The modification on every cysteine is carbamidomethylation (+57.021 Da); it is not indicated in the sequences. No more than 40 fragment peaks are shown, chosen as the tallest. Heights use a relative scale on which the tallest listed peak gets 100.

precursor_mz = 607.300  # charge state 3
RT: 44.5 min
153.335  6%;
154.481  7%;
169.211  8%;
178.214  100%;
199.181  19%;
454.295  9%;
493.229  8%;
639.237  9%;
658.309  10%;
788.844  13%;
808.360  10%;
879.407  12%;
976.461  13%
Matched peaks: 493.23 [y5], 808.36 [y8], 879.41 [y9], 976.46 [y10], 788.84 [y14-NH3^2+], 199.18 [a2]
Leading candidate: LLQSK[GG]CPAESVDSSGK (high, 90%)
Mods: a diglycine remnant of ubiquitin on K5
Theoretical neutral mass: 1818.8782 Da
Matched intensity: 33%
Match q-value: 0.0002
Source protein: Ankycorbin (RAI14, Q9P0K7)
Protein positions: 105-120
Stretches of unproven order: L1-C6, E9-V11, D12-K16

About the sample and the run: The sample was taken from Homo sapiens. Conditions of this sample: strain: HEK293T; material: cells; genotype: mysterin RING finger mutant (H4014N) overexpression; extract: K-ε-GG ubiquitin remnant peptide enrichment. Digestion: trypsin. Recorded with HCD fragmentation (instrument: Orbitrap Fusion Lumos).